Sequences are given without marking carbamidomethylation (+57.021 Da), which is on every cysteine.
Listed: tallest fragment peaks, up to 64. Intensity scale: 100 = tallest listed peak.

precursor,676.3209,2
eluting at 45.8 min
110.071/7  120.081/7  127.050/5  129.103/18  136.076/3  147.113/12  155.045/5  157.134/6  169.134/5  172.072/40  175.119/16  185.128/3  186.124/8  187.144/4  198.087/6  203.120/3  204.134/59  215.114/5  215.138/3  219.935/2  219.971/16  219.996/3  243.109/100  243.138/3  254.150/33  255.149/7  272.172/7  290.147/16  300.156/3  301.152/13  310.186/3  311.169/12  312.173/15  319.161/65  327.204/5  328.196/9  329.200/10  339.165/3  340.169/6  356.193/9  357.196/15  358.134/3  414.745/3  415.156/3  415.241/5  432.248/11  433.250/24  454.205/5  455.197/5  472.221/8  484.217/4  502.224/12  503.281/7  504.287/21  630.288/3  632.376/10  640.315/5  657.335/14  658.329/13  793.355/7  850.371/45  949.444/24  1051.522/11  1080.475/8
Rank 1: GTLMVGYQPDDR
Match probability: 0.99
Alternative assignments: nothing close
Modified residues: none; Molecular formula: C57H90N16O20S; Matched intensity: 21%; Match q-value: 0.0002; Taxon: Drosophila melanogaster; Observed mass: 1350.627 Da; Order taken from the database: G1-L3, P9-D10
Fragment ions: 175.119 is y1 +R | 290.147 is y2 +D | 502.224 is y4 +PD | 630.288 is y5 +Q | 793.355 is y6 +Y | 850.371 is y7 +G | 949.444 is y8 +V | 1080.475 is y9 +M | 484.217 is y4-H2O | 254.150 is b3-H2O | 136.076 is immonium Y

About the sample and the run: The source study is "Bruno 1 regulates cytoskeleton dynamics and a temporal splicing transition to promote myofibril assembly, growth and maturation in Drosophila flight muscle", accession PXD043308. Sample: Drosophila melanogaster. Sample conditions: material: flight muscle. The proteins underwent trypsin digestion. Fragmentation by HCD; spectra measured on Q Exactive HF.